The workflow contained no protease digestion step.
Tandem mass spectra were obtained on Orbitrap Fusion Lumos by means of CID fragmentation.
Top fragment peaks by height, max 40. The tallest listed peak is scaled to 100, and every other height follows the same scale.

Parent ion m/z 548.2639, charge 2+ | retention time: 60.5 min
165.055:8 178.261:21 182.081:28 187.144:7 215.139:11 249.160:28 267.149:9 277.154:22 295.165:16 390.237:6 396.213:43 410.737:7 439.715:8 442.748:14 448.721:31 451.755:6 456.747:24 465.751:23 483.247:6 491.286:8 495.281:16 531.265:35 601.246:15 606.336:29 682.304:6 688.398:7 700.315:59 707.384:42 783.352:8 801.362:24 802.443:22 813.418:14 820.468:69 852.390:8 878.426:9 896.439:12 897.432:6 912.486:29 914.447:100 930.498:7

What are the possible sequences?
EEVDQVTLY
Confidence: near certain, 99%
Runners-up: n/a

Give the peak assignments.
182.08: y1
277.15: y2-H2O
295.17: y2
396.21: y3
495.28: y4
601.25: b5
682.30: b6-H2O
700.32: b6
783.35: b7-H2O
801.36: b7
896.44: b8-H2O
914.45: b8